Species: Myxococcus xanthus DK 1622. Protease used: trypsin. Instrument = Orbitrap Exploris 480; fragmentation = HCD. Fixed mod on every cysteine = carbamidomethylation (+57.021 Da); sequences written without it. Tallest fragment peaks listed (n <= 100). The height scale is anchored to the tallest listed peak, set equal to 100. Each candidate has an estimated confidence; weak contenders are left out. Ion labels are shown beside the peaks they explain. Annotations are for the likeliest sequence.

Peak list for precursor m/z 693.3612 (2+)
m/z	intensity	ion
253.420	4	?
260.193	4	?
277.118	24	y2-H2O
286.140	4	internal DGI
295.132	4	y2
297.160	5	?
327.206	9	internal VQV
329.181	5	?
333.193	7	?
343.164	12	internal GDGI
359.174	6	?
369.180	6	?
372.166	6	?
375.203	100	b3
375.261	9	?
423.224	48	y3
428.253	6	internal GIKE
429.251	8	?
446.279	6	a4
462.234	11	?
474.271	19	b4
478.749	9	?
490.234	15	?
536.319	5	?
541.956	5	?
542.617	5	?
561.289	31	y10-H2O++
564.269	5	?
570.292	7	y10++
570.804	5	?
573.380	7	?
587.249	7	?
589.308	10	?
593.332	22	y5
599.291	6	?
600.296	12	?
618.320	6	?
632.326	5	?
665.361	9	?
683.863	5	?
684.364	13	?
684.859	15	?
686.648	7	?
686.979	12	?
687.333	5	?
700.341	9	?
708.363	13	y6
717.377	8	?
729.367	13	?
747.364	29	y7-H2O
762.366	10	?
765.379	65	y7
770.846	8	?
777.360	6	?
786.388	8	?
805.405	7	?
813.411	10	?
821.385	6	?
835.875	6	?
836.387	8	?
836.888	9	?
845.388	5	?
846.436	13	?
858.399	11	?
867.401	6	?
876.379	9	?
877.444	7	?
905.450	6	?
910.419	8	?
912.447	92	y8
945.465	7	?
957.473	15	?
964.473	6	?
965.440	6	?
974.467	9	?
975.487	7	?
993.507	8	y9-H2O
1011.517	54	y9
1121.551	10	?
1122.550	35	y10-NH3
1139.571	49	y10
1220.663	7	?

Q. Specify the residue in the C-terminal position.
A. Phenylalanine, written F.

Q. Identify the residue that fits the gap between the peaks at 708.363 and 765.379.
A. A residue mass of 57.021, that of glycine (G), matches the observed gap of 57.016.

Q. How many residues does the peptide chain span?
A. Its length is 12 residues.

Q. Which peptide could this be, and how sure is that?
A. FVQVFGDGIKEF
P(correct): 0.99

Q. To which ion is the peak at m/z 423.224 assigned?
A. Peak at m/z 423.224, assigned y3: the last 3 residues (KEF), charge 1+.

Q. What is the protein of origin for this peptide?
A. 2-oxoglutarate-dependent ethylene/succinate-forming enzyme (MXAN_1466, Q1DCA0), residues 27 to 38.

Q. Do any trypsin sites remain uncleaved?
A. The number of missed sites is 1: after K10.

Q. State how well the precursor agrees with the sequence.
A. theoretical_mz=693.3586; error=+3.7 ppm.